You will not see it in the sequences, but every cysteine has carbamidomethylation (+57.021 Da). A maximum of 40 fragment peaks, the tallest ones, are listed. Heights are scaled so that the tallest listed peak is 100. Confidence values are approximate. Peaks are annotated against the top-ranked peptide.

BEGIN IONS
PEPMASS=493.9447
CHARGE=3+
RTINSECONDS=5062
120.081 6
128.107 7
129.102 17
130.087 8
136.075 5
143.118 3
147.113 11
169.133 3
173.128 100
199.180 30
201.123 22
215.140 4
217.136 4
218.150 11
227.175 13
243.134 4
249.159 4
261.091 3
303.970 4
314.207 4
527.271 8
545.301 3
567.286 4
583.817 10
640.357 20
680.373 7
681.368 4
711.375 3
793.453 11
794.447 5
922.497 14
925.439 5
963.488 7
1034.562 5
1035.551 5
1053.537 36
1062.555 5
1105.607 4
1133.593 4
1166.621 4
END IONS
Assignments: none made
Suggested sequence: unidentified
Measured neutral mass: 1478.812 Da

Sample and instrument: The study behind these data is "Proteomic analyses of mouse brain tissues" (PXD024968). Source organism: Mus musculus. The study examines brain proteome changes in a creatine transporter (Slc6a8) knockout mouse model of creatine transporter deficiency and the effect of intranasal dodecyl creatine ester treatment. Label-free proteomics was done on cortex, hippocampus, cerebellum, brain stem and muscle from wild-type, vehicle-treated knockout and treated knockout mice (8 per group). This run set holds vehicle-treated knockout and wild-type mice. Tissue proteins run briefly into an SDS-PAGE gel, single band excised, trypsin digested; label-free shotgun LC-MS/MS on a Q Exactive HF; Mascot search against mouse SwissProt. The sample was digested using trypsin. Instrument: Q Exactive HF, HCD.